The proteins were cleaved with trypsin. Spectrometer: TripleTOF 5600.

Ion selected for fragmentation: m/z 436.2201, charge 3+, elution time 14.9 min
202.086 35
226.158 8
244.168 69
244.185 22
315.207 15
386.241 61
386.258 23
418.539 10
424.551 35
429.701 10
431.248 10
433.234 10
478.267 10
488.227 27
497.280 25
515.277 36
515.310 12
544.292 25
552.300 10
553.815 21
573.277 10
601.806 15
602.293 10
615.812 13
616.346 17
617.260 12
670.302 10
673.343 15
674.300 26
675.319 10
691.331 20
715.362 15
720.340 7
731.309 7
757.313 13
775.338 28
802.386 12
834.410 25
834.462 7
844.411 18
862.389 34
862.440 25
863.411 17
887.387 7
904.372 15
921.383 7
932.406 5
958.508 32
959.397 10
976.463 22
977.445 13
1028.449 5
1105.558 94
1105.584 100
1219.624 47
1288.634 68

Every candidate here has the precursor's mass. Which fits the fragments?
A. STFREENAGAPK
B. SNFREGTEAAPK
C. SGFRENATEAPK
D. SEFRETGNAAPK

Answer: B
Series b and y, matched ions: 3 for A, 13 for B, 6 for C and 5 for D.

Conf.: very high
Annotation:
ion	m/z
y2	244.168
y3	315.207
y4	386.241
y5	515.277
y6	616.346
y7	673.343
y8	802.386
y9	958.508
y10	1105.558
y11	1219.624
b2	202.086
b6	691.331
b8	921.383
y2-H2O	226.158
y5-H2O	497.280
y10-H2O 2+	544.292
y11-NH3 2+	601.806
b4-NH3	488.227
b5-NH3	617.260
b6-NH3	674.300
b7-NH3	775.338
b8-NH3	904.372